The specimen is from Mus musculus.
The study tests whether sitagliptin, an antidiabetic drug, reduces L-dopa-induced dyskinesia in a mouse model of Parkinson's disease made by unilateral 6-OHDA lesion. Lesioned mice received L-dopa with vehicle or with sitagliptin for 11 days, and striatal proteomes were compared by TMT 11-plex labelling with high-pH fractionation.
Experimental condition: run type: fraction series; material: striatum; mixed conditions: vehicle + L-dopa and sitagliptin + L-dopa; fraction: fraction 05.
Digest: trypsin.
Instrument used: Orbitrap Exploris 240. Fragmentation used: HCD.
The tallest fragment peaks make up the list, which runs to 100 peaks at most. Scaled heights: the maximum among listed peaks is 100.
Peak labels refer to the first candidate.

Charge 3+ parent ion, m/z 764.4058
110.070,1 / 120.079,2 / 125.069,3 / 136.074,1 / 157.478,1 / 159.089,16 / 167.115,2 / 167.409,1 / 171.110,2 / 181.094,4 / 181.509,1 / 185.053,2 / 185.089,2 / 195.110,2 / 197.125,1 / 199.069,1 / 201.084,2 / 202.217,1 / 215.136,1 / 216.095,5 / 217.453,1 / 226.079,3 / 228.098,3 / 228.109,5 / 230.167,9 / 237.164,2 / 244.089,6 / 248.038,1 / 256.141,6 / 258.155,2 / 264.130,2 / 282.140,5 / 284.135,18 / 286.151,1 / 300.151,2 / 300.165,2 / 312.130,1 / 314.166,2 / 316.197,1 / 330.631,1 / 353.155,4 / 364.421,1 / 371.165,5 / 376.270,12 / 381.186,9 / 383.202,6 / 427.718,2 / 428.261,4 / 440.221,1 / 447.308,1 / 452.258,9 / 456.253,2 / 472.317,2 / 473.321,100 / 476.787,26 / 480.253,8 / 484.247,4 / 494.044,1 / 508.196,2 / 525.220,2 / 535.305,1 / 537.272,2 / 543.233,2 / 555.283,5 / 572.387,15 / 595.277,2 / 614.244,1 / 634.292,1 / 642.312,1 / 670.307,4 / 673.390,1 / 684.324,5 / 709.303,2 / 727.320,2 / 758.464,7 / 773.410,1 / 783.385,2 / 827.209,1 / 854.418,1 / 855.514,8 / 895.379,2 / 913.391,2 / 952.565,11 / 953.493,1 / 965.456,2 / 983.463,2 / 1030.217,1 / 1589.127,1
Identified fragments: imm(W) 159.089; PP-CO internal 167.115; PS internal 185.089; PP internal 195.110; VP internal 197.125; AE internal 201.084; a2 216.095; b2-H2O 226.079; intact tag 230.167; y2^2 237.164; b2 244.089; PW-CO internal 256.141; WV-CO internal 258.155; PTT-H2O internal 282.140; PW internal 284.135; WV internal 286.151; PTT internal 300.151; WL internal 300.165; LAE internal 314.166; PSW-H2O internal 353.155; PSW internal 371.165; y1 376.270; PPW internal 381.186; PWV internal 383.202; y5^2 428.261; y2 473.321; y6^2 476.787; PPWV internal 480.253; PSWL internal 484.247; b5-H2O 525.220; b5 543.233; PSWLA internal 555.283; y3 572.387; PTTPSW internal 670.307; PSWLAE internal 684.324; b7-H2O 709.303; b7 727.320; y4 758.464; y5 855.514; b8-H2O 895.379; b8 913.391; y6 952.565
ID: NEPTTPSWLAEIPPWVPK(tmt) - 99%
PTMs: a TMT 6/10/11-plex tag on K18
Formula: C106[13C]4H164N23[15N]O29
Theoretical neutral mass: 2290.2201 Da
Mass error: -10.7 ppm
Backbone bonds with an ion: 10 of 17
Source protein: Microtubule-associated protein 1A (Map1a, Q9QYR6)
Protein positions: 1802-1819
Species: Mus musculus
Observed mass: 2290.196 Da